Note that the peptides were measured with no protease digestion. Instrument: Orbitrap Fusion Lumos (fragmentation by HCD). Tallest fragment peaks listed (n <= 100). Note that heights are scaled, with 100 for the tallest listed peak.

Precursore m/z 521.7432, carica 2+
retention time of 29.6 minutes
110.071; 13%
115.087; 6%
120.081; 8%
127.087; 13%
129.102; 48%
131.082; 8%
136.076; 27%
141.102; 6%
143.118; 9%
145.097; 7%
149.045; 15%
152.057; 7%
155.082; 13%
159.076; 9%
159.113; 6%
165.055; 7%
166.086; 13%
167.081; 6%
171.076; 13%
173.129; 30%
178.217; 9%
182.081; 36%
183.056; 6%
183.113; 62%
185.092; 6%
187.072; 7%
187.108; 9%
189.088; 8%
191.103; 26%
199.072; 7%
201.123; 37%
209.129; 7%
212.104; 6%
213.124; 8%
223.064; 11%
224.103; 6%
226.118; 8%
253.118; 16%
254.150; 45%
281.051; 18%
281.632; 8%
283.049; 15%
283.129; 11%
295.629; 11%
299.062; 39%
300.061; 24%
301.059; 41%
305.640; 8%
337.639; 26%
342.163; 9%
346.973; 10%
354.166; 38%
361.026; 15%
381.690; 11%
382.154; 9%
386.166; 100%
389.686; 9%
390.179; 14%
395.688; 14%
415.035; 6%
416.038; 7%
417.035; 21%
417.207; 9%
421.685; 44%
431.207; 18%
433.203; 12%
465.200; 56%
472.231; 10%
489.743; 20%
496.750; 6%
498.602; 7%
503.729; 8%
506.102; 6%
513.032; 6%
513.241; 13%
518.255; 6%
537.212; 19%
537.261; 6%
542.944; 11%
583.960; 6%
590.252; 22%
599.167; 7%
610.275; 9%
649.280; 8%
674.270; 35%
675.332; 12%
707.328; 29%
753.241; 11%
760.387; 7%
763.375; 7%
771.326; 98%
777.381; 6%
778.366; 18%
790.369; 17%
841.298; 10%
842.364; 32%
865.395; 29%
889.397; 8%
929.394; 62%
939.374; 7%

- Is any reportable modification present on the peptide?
  Yes. Modification list: oxidation on M6.

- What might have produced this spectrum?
  * ISAPHM[Oxidation]HAY (prob. 0.99)

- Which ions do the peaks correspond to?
  182.081 (y(1)) | 253.118 (y(2)) | 390.179 (y(3)) | 537.212 (y(4)) | 674.270 (y(5)) | 337.639 (y(5) 2+) | 771.326 (y(6)) | 386.166 (y(6) 2+) | 842.364 (y(7)) | 421.685 (y(7) 2+) | 929.394 (y(8)) | 465.200 (y(8) 2+) | 201.123 (b(2)) | 790.369 (b(7)) | 395.688 (b(7) 2+) | 431.207 (b(8) 2+) | 610.275 (y(5)-CH4SO) | 305.640 (y(5)-CH4SO 2+) | 707.328 (y(6)-CH4SO) | 354.166 (y(6)-CH4SO 2+) | 778.366 (y(7)-CH4SO) | 389.686 (y(7)-CH4SO 2+) | 865.395 (y(8)-CH4SO) | 433.203 (y(8)-CH4SO 2+) | 183.113 (b(2)-H2O) | 254.150 (b(3)-H2O) | 173.129 (a(2)) | 489.743 (prec-CH4SO 2+) | 131.082 (int SA-CO) | 159.076 (int SA) | 382.154 (int PHM[Oxidation]) | 590.252 (int PHM[Oxidation]HA) | 110.071 (immonium H) | 136.076 (immonium Y)

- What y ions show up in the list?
  y1, y2, y3, y4, y5, y6, y7 and y8.

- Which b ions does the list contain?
  b2, b7 and b8.

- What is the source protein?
  Protein-L-isoaspartate(D-aspartate) O-methyltransferase (PCMT1, P22061), residues 59 to 67.